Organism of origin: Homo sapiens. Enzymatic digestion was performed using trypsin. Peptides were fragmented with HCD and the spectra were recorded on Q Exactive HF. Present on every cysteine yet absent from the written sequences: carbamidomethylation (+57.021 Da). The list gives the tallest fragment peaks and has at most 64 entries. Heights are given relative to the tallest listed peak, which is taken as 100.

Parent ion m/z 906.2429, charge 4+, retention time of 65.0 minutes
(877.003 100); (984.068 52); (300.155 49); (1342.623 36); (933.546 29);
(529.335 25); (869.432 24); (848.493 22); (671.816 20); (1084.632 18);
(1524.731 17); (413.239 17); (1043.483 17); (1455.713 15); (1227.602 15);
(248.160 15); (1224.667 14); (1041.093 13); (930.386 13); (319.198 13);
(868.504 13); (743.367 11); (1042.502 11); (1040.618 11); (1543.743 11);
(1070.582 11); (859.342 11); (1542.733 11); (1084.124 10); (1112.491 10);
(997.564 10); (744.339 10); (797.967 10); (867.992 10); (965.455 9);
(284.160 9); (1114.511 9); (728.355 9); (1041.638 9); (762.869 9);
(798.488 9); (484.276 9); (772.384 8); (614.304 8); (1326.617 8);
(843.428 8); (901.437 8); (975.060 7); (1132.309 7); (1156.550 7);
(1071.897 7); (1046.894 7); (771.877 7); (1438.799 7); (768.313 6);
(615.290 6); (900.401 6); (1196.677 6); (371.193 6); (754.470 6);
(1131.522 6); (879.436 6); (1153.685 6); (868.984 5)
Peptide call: DLALADEASRNADLSITLGTSLQIRPSGNLPLATK
Probability correct: 0.99
Modifications: none; Error: +1.4 ppm; Share of listed intensity explained: 68%; Protein match: NAD-dependent protein deacylase sirtuin-6 (SIRT6, Q8N6T7); Taxon: Homo sapiens; Precursor neutral mass: 3620.942 Da
Peak assignments:
(877.003 100) [y17 2+]; (984.068 52) [y19 2+]; (300.155 49) [b3]; (1342.623 36) [b13]; (933.546 29) [y18 2+];
(529.335 25) [y5]; (869.432 24) [?]; (848.493 22) [y16 2+]; (671.816 20) [b13 2+]; (1084.632 18) [y21 2+ M+1];
(1524.731 17) [b15-H2O]; (413.239 17) [b4]; (1043.483 17) [?]; (1455.713 15) [b14]; (1227.602 15) [b12];
(248.160 15) [y2]; (1224.667 14) [?]; (1041.093 13) [?]; (930.386 13) [?]; (319.198 13) [y3];
(868.504 13) [?]; (743.367 11) [?]; (1042.502 11) [?]; (1040.618 11) [y20 2+]; (1543.743 11) [b15 M+1];
(1070.582 11) [y31 3+]; (859.342 11) [?]; (1542.733 11) [b15]; (1084.124 10) [y21 2+]; (1112.491 10) [?];
(997.564 10) [y10]; (744.339 10) [?]; (797.967 10) [y15 2+]; (867.992 10) [y17-H2O 2+]; (965.455 9) [?];
(284.160 9) [?]; (1114.511 9) [?]; (728.355 9) [b7]; (1041.638 9) [?]; (762.869 9) [b15-H2O 2+];
(798.488 9) [?]; (484.276 9) [b5]; (772.384 8) [b15 2+ M+1]; (614.304 8) [b12 2+]; (1326.617 8) [?];
(843.428 8) [?]; (901.437 8) [?]; (975.060 7) [y19-H2O 2+]; (1132.309 7) [?]; (1156.550 7) [b11];
(1071.897 7) [?]; (1046.894 7) [y30 3+]; (771.877 7) [b15 2+]; (1438.799 7) [y28-H2O 2+]; (768.313 6) [?];
(615.290 6) [?]; (900.401 6) [?]; (1196.677 6) [?]; (371.193 6) [internal ALAD]; (754.470 6) [?];
(1131.522 6) [?]; (879.436 6) [?]; (1153.685 6) [?]; (868.984 5) [?]